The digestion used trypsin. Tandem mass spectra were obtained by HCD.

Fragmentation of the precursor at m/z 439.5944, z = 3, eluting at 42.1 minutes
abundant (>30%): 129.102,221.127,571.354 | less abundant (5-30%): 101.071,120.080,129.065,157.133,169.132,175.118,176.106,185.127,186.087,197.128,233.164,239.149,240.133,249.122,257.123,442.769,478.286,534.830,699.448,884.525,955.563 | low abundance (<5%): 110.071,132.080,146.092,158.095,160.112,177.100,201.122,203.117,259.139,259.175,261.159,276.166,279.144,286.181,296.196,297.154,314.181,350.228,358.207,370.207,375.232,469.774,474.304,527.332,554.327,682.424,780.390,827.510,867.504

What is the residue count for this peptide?
Number of residues: 12.

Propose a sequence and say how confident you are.
TFIAGQKPVVTR
Estimated confidence: 0.99

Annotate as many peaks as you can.
175.118 = y1 | 276.166 = y2 | 375.232 = y3 | 474.304 = y4 | 571.354 = y5 | 286.181 = y5(2+) | 699.448 = y6 | 350.228 = y6(2+) | 827.510 = y7 | 884.525 = y8 | 442.769 = y8(2+) | 955.563 = y9 | 478.286 = y9(2+) | 534.830 = y10(2+) | 249.122 = b2 | 259.139 = y2-NH3 | 358.207 = y3-NH3 | 554.327 = y5-NH3 | 682.424 = y6-NH3 | 867.504 = y8-NH3 | 469.774 = y9-NH3(2+) | 221.127 = a2 | 129.065 = internal AG | 157.133 = internal IA-CO | 169.132 = internal PV-CO | 185.127 = internal IA | 186.087 = internal GQ | 197.128 = internal PV | 201.122 = internal VT | 233.164 = internal FI-CO | 257.123 = internal AGQ | 261.159 = internal FI | 296.196 = internal PVV | 314.181 = internal GQK | 370.207 = internal IAGQ | 101.071 = imm Q | 120.080 = imm F

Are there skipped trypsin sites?
No site was missed.

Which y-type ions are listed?
y1, y2, y3, y4, y5, y6, y7, y8, y9 and y10.

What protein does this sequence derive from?
Large ribosomal subunit protein uL5 (rplE, P12877), residues 58 to 69.

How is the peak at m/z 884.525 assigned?
The ion y8 accounts for m/z 884.525: the last 8 residues (GQKPVVTR), charge 1+.